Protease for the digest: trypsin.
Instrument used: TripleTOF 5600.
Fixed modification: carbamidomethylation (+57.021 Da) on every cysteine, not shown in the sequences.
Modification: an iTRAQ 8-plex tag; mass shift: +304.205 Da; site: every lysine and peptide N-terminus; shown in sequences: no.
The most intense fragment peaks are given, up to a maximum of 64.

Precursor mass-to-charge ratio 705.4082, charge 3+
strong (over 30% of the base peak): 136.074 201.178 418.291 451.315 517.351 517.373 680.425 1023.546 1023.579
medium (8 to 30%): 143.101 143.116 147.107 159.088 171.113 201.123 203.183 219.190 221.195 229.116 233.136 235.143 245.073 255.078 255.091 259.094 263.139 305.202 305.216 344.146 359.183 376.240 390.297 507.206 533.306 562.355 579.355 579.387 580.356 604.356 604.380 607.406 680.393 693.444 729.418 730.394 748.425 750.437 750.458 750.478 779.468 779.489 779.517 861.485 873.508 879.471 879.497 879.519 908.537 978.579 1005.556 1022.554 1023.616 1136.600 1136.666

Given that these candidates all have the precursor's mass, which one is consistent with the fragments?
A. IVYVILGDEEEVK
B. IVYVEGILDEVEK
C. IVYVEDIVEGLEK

Answer: C, IVYVEDIVEGLEK. Matches among the b and y ions: 5 for A, 7 for B and 13 for C.

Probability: 0.99
Explained peaks: 136.074: imm. Y, 143.116: int. GL-CO, 171.113: int. GL, 201.123: int. VE-CO, 229.116: int. VE, 235.143: int. VY-CO, 263.139: int. VY, 344.146: int. VED, 390.297: a1, 418.291: b1, 451.315: y1, 507.206: int. YVED, 517.373: b2, 562.355: y2-H2O, 580.356: y2, 680.425: b3, 693.444: y3, 750.458: y4, 779.489: b4, 861.485: y5-H2O, 879.519: y5, 908.537: b5, 978.579: y6, 1005.556: b6-H2O, 1023.579: b6, 1136.666: b7